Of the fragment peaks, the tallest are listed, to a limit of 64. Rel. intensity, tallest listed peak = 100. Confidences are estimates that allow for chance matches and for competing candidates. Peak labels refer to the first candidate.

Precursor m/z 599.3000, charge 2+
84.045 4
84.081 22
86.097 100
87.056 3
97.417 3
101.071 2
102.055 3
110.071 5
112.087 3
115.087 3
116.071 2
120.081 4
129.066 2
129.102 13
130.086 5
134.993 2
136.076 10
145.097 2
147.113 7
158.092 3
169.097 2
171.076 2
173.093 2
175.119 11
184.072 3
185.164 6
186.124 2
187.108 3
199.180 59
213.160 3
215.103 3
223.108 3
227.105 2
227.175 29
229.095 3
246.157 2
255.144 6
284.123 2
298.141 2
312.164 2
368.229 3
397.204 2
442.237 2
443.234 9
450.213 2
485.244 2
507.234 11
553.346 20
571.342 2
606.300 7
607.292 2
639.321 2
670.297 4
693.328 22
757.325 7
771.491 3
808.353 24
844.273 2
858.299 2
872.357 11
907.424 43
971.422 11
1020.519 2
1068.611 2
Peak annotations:
mz,ion
86.097,immonium L/I
112.087,immonium R-NH3
136.076,immonium Y
158.092,y1-NH3
175.119,y1
185.164,internal IV-CO
187.108,internal VD-CO
199.180,a2
213.160,internal IV
215.103,internal VD
227.175,b2
246.157,y2
443.234,y5-CH4SO
450.213,y4
507.234,y5
606.300,y6-CH4SO
670.297,y6
693.328,y7-CH4SO
757.325,y7
808.353,y8-CH4SO
872.357,y8
907.424,y9-CH4SO
971.422,y9
Call: IIVDSYGGM[Oxidation]AR (very strong, 99%)
Chemical formula: C51H84N14O17S
Mass error: -0.4 ppm
Bond coverage: 8 of 10
Order not shown by the fragments: G8-M9

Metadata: Proteins were subjected to digestion with trypsin. Setup: Q Exactive, HCD.